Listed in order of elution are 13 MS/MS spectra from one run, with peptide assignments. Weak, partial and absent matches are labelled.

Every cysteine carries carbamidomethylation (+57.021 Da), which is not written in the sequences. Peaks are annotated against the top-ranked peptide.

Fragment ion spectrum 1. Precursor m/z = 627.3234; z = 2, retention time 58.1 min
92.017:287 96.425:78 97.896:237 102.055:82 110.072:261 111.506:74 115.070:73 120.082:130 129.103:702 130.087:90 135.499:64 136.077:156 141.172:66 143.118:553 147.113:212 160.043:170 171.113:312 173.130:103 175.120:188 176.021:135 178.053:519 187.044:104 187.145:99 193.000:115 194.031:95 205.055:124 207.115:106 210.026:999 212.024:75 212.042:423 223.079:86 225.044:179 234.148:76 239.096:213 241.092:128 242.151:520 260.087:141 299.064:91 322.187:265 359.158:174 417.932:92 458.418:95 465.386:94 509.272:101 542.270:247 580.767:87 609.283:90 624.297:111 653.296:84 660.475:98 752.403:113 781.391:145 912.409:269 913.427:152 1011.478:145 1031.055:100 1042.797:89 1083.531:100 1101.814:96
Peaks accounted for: y1 +K 147.113; y5 509.272; y6 +D 624.297; y7 +K 752.403; y8 +C 912.409; y9 +V 1011.478; b2 +GI 171.113; b3 +A 242.151; y1-H2O 129.103; y1-NH3 130.087; a2 143.118; immonium F 120.082
Candidates:
1. GIAVCKDGASFK via the M+1 peak, probability 99%
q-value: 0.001; Precursor neutral mass: 1252.632 Da (M+1 peak)

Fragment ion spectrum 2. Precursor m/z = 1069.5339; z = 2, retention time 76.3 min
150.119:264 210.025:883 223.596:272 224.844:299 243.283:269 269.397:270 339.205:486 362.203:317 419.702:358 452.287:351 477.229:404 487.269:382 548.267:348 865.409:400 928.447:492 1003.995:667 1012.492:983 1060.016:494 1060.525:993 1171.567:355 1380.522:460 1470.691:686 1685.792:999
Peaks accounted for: y3 +QSK 362.203; y4 +D 477.229; y5 +A 548.267; y13 1470.691; y16 +GGT 1685.792; y18^2 +GL 928.447; y20^2 +PA 1012.492; b4 339.205; b5 +L 452.287; y20-NH3^2 1003.995; precursor-H2O^2 1060.016; precursor-NH3^2 1060.525
Candidates:
1. LPAGLGGTFSN[Deamidated]EKTNTADQSK via the M+1 peak, probability 50%
2. LPAGLGGTFSNEKTNTADQSK via the M+2 peak, probability 25%
3. LPAGLGGTFSNEKTN[Deamidated]TADQSK via the M+1 peak, probability 15%
Precursor neutral mass: 2137.053 Da (M+1 peak)

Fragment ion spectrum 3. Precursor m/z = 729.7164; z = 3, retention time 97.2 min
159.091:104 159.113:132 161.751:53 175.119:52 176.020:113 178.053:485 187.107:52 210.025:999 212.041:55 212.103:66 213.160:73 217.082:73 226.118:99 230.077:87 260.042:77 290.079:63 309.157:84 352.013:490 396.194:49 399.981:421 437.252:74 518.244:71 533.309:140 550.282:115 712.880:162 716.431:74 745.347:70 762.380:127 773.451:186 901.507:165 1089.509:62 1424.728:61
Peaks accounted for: y7 716.431; y8 +G 773.451; y10 +GA 901.507; y16^2 712.880; b2 +DN 230.077; b8 762.380; b8-NH3 745.347; int. PAG 226.118; int. NPP 309.157; int. PPPAGL 533.309
Candidates:
1. DNPPPAGLPPNSGAGAGGAQSLIK via the M+1 peak, probability 60%
Precursor neutral mass: 2186.127 Da (M+1 peak)

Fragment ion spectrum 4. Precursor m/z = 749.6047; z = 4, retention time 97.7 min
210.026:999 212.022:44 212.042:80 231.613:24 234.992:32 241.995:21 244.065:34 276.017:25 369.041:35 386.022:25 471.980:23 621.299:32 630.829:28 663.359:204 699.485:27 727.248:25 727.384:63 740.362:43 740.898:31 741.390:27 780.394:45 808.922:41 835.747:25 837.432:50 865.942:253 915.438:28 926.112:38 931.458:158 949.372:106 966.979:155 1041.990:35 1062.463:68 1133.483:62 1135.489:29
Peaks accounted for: y11^2 663.359; y12^2 +Q 727.384; y13^2 +Y 808.922; y14^2 +G 837.432; y15^2 +G 865.942; y16^2 +M 931.458; y17^2 +A 966.979; y25^3 926.112; b9 949.372; b10 +I 1062.463; b11 +A 1133.483
Candidates:
1. SMDGARDSEIAMGGYQPYHLSTRQPAR via the M+1 peak, probability 90%
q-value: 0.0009; Precursor neutral mass: 2994.390 Da (M+1 peak)

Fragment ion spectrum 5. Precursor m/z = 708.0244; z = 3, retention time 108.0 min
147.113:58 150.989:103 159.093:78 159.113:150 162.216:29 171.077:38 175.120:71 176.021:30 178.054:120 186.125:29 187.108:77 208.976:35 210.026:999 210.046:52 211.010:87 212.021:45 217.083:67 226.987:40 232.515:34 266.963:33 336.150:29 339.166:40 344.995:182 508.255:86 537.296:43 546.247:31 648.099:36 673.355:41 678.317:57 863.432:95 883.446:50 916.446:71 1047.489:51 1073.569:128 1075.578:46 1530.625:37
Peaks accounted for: y1 +R 175.120; y4 +AFD 508.255; y7 +NQL 863.432; y9 +PI 1073.569; y9^2 537.296; b7 673.355; b9 +EN 916.446; b10 +M 1047.489
Candidates:
1. ASEKGISENMPINQLAFDR via the M+2 peak, probability 90%
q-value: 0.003; Precursor neutral mass: 2121.051 Da (M+2 peak)

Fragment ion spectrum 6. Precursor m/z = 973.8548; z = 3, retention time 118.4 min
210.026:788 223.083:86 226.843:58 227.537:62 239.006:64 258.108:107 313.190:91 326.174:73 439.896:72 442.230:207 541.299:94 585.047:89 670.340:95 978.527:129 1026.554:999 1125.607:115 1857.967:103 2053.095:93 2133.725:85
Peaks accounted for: y17 1857.967; y19^2 +PP 1026.554; b3 +LAQ 313.190; b4 +E 442.230; b5 +V 541.299; b6 +E 670.340; int. QE 258.108; int. VEP 326.174
Candidates:
1. LAQEVEPVPPPSLSAEKAEQLSVLEEK via the M+2 peak, probability 60%
Precursor neutral mass: 2918.543 Da (M+2 peak)

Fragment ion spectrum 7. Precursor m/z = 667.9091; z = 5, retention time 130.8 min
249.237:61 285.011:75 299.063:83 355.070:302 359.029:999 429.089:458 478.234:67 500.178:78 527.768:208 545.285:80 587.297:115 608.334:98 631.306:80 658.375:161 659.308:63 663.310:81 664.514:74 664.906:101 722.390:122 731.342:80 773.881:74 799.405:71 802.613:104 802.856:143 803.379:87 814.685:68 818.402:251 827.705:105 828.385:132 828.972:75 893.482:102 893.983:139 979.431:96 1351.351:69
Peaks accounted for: y5 658.375; y6 +C 818.402; y7^2 +H 478.234; y8^2 +V 527.768; y20^3 827.705; b5 545.285
Candidates:
1. KDGLMATHDEETENFFRGSDVHCILCPR via the M+1 peak, probability 60%
Precursor neutral mass: 3334.509 Da (M+1 peak)

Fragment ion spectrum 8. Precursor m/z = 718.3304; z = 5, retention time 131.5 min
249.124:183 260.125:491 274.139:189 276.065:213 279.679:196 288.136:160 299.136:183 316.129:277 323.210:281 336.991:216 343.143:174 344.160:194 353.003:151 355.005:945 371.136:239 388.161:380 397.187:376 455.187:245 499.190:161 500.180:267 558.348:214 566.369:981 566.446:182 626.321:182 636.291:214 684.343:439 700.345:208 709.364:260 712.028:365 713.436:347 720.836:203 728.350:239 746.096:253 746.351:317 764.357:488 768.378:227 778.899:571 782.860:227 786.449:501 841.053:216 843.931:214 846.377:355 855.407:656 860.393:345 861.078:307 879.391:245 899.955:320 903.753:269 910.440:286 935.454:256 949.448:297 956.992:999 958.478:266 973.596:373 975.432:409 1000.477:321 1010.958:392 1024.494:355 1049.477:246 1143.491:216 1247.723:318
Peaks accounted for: no ion series assigned
Candidates: unknown
Precursor neutral mass: 3586.616 Da

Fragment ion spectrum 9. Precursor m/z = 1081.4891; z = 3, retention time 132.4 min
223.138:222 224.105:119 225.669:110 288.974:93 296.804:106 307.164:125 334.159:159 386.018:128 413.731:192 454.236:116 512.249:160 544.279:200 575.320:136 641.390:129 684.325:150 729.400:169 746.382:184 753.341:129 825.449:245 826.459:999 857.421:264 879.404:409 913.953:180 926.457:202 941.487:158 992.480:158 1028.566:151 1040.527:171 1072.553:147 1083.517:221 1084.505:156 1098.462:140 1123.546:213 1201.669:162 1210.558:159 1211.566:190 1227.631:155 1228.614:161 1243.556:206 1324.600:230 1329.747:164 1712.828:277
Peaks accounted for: y6 879.404; y7 +I 992.480; y8 +M 1123.546; y9 +S 1210.558; y10 +N 1324.600; b12 1083.517; b13 +C 1243.556; y9 13C 1211.566
Candidates:
1. SNDGGSARGPAICSSEEELNSMIYSYQYR via the M+1 peak, probability 90%
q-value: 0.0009; Precursor neutral mass: 3241.445 Da (M+1 peak)

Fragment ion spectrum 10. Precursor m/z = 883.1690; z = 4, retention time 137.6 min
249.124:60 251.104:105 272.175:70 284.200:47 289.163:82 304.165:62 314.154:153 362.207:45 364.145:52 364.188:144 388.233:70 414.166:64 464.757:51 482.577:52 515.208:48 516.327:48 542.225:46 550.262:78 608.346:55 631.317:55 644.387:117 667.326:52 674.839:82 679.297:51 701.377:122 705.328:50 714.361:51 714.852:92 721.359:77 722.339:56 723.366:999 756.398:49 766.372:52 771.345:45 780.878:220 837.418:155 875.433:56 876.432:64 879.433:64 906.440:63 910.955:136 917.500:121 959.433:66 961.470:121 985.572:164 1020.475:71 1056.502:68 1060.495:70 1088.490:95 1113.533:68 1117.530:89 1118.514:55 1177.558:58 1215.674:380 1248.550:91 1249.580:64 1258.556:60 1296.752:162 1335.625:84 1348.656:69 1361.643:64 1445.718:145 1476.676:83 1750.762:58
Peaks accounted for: y2 +NR 289.163; y3 +V 388.233; y4 +K 516.327; y5 +Q 644.387; y7 +CI 917.500; y10^2 +SQE 631.317; y11 +S 1348.656; y11^2 674.839; y12 +P 1445.718; y12^2 723.366; y12^3 482.577; y13^2 +D 780.878; y14^2 +L 837.418; y15^2 +F 910.955; y16^2 +T 961.470; y23^3 906.440; b8 1060.495; b9 +G 1117.530; b10 +M 1248.550; b11 +L 1361.643; b12 +D 1476.676; y12-H2O^2 714.361; y12-NH3^2 714.852; b3-H2O 314.154; b9-H2O^2 550.262; a3 304.165; int. TF 249.124; int. TFL 362.207
Candidates:
1. MSLWYEHLGMLDETFLDPSSQECIQKVNR via the M+3 peak, probability 99%
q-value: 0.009; Precursor neutral mass: 3528.647 Da (M+3 peak)

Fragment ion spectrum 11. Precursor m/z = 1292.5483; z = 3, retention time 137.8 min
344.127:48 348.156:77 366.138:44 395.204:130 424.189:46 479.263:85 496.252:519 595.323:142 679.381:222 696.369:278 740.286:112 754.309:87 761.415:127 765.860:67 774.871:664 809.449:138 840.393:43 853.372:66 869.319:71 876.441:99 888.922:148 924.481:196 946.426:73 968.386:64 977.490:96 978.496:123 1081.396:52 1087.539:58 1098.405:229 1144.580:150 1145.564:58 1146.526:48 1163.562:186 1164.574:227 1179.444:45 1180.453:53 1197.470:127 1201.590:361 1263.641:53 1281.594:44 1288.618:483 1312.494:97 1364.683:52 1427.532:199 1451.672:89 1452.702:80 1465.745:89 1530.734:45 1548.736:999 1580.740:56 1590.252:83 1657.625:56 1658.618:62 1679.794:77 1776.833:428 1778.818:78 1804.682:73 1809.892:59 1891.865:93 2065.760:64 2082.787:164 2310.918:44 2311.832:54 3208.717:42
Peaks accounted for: y3 +YGR 395.204; y4 +T 496.252; y5 +V 595.323; y6 +T 696.369; y7 +I 809.449; y8 +D 924.481; y9 +Y 1087.539; y10 +G 1144.580; y11 +G 1201.590; y12 +S 1288.618; y13 +Y 1451.672; y14 +P 1548.736; y14^2 774.871; y15 +M 1679.794; y15^2 840.393; b3 +PYY 424.189; b6 +TND 754.309; b7 +D 869.319; b9 +ND 1098.405; b10 +V 1197.470; b11 +D 1312.494; b12 +D 1427.532; b15 +FTE 1804.682; b17 +YD 2082.787; y14-H2O 1530.734; y14-H2O^2 765.860; b10-H2O 1179.444; b10-NH3 1180.453; b14-H2O 1657.625; b14-NH3 1658.618; b17-NH3 2065.760; int. PYS 348.156
Candidates:
1. PYYTNDDNDVDDFTEYDP[Oxidation]MPYSGGYDITVTYGR via the M+1 peak, probability 50%
2. PYYTNDDNDVDDFTEYDPM[Oxidation]PYSGGYDITVTYGR via the M+1 peak, probability 35%
Precursor neutral mass: 3874.623 Da (M+1 peak)

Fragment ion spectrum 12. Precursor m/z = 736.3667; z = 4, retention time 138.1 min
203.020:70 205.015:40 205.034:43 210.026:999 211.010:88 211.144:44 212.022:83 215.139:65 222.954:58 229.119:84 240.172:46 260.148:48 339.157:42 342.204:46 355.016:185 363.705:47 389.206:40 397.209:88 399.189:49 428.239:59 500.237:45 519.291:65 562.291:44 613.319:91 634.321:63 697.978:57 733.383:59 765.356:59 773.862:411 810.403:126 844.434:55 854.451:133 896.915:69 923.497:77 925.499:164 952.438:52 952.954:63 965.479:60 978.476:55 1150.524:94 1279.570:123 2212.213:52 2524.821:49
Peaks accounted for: y4 519.291; y4^2 260.148; y5 +D 634.321; y6 +V 733.383; y8 +NM 978.476; y10 +GD 1150.524; y11 +E 1279.570; y14^2 +PGI 773.862; y17^2 +LDE 952.438; b5 500.237; b6 +I 613.319; b8 +LQ 854.451; b9 +A 925.499; y14-NH3^2 765.356; int. LLD 342.204; int. EPGI 397.209; int. PSDV 399.189
Candidates:
1. TPSDVILQALLDEPGIEGDNMVDSKER via the M+1 peak, probability 90%
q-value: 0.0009; Precursor neutral mass: 2941.438 Da (M+1 peak)

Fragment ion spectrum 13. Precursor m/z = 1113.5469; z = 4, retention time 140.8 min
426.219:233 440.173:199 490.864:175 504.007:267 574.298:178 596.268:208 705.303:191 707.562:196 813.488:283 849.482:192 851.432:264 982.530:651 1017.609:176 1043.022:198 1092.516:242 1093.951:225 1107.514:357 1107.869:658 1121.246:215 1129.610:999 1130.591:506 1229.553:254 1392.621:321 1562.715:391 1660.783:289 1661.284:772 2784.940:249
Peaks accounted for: no ion series assigned
Candidates: no peptide assigned
Precursor neutral mass: 4450.158 Da

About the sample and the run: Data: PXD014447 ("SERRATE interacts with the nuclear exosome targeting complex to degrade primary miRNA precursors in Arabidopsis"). Sample: Arabidopsis thaliana. Co-immunoprecipitation with tagged NEXT complex subunits (ZCCHC8A, ZCCHC8B, RBM7) and SERRATE from Arabidopsis flowers was used to identify interaction partners, compared with control IPs in wild-type Col-0. The study tests whether SERRATE recruits the nuclear exosome targeting complex to degrade primary miRNA precursors. Flowers ground in liquid nitrogen, lysed, anti-GFP or anti-FLAG magnetic microbead IP (μMACS), elution, trypsin digestion; nanoLC-MS/MS on EASY-nanoLC-1000 with Q Exactive Plus; Mascot/Proline, spectral counting. The protease used was trypsin.